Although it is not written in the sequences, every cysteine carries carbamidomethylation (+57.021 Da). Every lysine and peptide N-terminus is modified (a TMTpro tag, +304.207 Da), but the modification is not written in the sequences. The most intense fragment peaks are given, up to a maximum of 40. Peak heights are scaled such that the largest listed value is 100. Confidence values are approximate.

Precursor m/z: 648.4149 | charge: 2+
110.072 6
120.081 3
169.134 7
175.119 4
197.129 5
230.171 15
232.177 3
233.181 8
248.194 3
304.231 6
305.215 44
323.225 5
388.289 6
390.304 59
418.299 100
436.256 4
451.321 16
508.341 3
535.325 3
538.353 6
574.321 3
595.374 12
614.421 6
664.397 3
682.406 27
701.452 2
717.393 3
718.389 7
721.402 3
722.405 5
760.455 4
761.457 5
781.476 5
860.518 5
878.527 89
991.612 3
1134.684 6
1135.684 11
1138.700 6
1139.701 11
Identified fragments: {"451.32": "y1 +K", "538.35": "y2 +S", "595.37": "y3 +G", "682.41": "y4 +S", "781.48": "y5 +V", "878.53": "y6 +P", "418.30": "b1 +I", "614.42": "b3 +PV", "701.45": "b4 +S", "664.40": "y4-H2O", "860.52": "y6-H2O", "390.30": "a1", "169.13": "internal PV-CO", "197.13": "internal PV", "305.22": "whole tag"}
Peptide matches: {"IPVSGSK": "99%"}
Chemical formula: C46[13C]14H104N10[15N]4O16
Share of listed intensity explained: 74%
Cleavages seen: 6 of 6
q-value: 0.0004
Source protein: Cytochrome c oxidase assembly factor 1 homolog (COA1, Q9GZY4)
Protein positions: 91-97
Taxon: Homo sapiens
Precursor neutral mass: 1294.815 Da
Order not fixed by the main ion series: none

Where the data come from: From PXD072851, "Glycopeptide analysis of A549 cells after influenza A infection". Peptides were produced with trypsin as the protease. These are HCD spectra.